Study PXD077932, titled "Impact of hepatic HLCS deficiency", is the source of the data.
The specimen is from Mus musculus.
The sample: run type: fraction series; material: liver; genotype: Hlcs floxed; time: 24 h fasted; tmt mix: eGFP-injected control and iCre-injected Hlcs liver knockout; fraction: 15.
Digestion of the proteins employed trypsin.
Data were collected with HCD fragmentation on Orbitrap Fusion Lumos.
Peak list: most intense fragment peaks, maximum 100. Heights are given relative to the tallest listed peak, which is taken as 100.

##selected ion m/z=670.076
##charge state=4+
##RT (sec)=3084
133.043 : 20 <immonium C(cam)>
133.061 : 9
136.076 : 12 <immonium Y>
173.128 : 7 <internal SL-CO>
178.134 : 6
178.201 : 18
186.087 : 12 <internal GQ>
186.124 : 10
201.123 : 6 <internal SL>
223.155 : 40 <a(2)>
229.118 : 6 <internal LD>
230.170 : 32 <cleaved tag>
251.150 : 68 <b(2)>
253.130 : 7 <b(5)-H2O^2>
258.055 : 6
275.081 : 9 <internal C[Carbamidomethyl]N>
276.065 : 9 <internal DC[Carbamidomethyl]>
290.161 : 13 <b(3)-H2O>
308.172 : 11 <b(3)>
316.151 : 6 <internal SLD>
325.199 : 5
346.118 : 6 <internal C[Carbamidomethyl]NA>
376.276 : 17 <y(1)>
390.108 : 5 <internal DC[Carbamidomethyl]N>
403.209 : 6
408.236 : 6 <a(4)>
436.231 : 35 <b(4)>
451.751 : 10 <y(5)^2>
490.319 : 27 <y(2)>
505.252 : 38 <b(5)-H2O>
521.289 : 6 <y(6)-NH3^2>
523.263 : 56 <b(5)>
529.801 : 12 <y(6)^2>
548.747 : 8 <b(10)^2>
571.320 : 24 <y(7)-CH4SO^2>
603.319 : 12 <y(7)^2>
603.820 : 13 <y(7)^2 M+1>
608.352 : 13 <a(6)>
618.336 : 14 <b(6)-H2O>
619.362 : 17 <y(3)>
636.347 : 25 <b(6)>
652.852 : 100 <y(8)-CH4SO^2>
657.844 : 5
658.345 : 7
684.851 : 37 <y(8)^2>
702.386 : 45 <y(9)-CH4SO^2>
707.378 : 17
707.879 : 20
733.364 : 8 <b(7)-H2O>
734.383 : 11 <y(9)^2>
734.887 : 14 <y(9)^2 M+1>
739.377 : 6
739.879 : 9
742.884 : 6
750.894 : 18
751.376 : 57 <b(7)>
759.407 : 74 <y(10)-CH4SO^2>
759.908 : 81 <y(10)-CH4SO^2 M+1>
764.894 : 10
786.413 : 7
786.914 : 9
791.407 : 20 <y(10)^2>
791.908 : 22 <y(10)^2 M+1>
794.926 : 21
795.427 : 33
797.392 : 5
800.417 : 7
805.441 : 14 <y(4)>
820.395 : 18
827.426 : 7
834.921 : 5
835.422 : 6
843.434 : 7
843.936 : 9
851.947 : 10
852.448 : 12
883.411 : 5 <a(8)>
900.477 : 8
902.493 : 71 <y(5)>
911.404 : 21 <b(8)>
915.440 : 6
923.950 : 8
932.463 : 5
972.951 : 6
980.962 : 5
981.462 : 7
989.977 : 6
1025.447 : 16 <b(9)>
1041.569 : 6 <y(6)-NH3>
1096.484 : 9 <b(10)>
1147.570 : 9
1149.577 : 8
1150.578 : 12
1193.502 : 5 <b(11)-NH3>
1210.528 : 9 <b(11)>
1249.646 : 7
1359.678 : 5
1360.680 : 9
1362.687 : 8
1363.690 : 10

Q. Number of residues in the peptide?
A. Length: 20 residues.

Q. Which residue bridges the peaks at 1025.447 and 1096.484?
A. A residue mass of 71.037, that of alanine (A), matches the observed gap of 71.037.

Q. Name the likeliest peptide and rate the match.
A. HLGQSLDC[Carbamidomethyl]NANVYM[Oxidation]RPWENK[TMT6plex], 99%

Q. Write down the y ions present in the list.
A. y1, y2, y3, y4, y5, y6, y7, y8, y9 and y10.